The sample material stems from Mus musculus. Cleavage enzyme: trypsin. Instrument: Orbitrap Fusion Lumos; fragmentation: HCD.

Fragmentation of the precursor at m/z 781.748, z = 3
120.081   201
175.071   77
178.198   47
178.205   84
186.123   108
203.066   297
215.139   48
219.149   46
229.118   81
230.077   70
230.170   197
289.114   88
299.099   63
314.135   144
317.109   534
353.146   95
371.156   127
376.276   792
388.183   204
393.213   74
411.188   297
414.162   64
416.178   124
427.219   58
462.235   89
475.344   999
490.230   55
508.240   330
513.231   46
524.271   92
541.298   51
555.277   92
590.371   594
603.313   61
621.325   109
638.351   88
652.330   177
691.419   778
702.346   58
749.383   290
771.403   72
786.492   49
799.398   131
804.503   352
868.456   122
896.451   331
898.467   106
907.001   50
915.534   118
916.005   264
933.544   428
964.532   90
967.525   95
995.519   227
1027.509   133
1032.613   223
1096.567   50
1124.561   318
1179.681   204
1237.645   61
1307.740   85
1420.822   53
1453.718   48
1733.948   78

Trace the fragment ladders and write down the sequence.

The neutral mass is 2342.222 Da for the 3+ precursor at m/z 781.748.

y ions: C-terminus first, starting mass water plus a proton (19.018):
y1 376.276: +357.258 = K(+229.16)
y2 475.344: +99.068 = V
y3 590.371: +115.027 = D
y4 691.419: +101.048 = T
y5 804.503: +113.084 = L/I
y6 933.544: +129.041 = E
y7 1032.613: +99.069 = V
y8 1179.681: +147.068 = F
y9 1307.740: +128.059 = Q
y10 1420.822: +113.082 = L/I
y? 1733.948: +313.126 = a gap, left open
Beyond the last y ion, up to the whole peptide (MH+): 609.28 = a gap, left open

b fragments, read from the N-terminus, starting with one proton (1.007):
b2 203.066: +202.059 = tentatively A + M, or D + S, order unknown
b3 317.109: +114.043 = N
b4 416.178: +99.069 = V
b5 513.231: +97.053 = P

Between the cleavages of b 513.231 and y 1733.948, by the precursor mass: 97.06 = P

These steps get as far as [202.059 Da]NVPP[313.126 Da]LQFVELTDVK(tmt), leaving the gaps open. Any L could be I.

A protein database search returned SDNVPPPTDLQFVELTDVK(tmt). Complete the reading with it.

- SD: calculated 202.059, observed 202.059
- PTD: calculated 313.127, observed 313.126
Calculated mass 2342.221 Da; observed 2342.222 Da.

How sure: almost certain, 99%
Peak labels:
* 376.276 = y1+ +K(tmt)
* 475.344 = y2+ +V
* 590.371 = y3+ +D
* 691.419 = y4+ +T
* 804.503 = y5+ +L
* 933.544 = y6+ +E
* 1032.613 = y7+ +V
* 1179.681 = y8+ +F
* 1307.740 = y9+ +Q
* 1420.822 = y10+ +L
* 1733.948 = y13+ +PTD
* 916.005 = y14++ +P
* 964.532 = y15++ +P
* 203.066 = b2+ +SD
* 317.109 = b3+ +N
* 416.178 = b4+ +V
* 513.231 = b5+ +P
* 786.492 = y5-H2O+
* 915.534 = y6-H2O+
* 907.001 = y14-H2O++
* 299.099 = b3-H2O+
* 175.071 = a2+
* 289.114 = a3+
* 388.183 = a4+
* 215.139 = int LT
* 229.118 = int DL
* 230.077 = int DN
* 314.135 = int PTD
* 393.213 = int PPPT
* 411.188 = int PPTD
* 427.219 = int PTDL
* 508.240 = int PPPTD
* 524.271 = int PPTDL
* 555.277 = int PTDLQ
* 621.325 = int PPPTDL
* 652.330 = int PPTDLQ
* 702.346 = int PTDLQF
* 120.081 = Imm-F
* 230.170 = whole tag